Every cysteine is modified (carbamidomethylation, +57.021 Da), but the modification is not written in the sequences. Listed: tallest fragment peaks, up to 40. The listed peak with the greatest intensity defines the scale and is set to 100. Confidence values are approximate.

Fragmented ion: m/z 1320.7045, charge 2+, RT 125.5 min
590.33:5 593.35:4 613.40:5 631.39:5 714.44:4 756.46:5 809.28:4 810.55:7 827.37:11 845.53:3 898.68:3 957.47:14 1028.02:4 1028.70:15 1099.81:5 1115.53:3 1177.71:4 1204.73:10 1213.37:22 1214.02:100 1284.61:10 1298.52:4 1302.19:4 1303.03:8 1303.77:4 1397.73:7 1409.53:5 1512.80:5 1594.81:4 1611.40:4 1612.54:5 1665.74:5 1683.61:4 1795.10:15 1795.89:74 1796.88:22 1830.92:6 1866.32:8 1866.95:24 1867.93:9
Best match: TIPVSIYAPWDIANAAFTLDTVQK[+6.0201]
Assignment confidence: 90%
Other possibilities: none in contention
PTMs: a heavy SILAC label on K24
Formula: C117[13C]6H188N28O36
Calculated mass: 2639.3942 Da
Error: +0.1 ppm
Matched intensity: 77%
From protein: Protein TMA108 (TMA108, P40462)
Position in protein: 241-264
Taxon: Saccharomyces cerevisiae
Order not fixed by the main ion series: T1-I2, P3-V4, S5-Y7, P9-W10, A13-N14, T18-K24
Assignments:
* 1214.02 = y22 2+
* 1795.89 = y16
* 1866.95 = y17
* 1796.88 = y16 13C
* 1028.70 = y9
* 957.47 = y8
* 827.37 = b8-H2O
* 1284.61 = y12
* 1204.73 = y22-H2O 2+
* 1867.93 = y17 13C
* 1397.73 = y13
* 810.55 = y7
* 1830.92 = b17
* 756.46 = b7-H2O
* 1099.81 = y10
* 1512.80 = y14
* 1665.74 = b16-H2O
* 1409.53 = b13-H2O
* 593.35 = b6-H2O
* 1683.61 = b16
* 1594.81 = b15-H2O
* 845.53 = b8
* 1115.53 = y20 2+
* 898.68 = y16 2+

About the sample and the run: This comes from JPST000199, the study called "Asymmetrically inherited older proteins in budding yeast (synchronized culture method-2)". Biological source: Saccharomyces cerevisiae. The sample: run type: fraction series; material: daughter cells; time: one synchronized cell cycle from virgin G1 cells; fraction: 3. Digestion was done with trypsin. Source instrument: LTQ Orbitrap. Fragment m/z values are accurate only to about 0.5.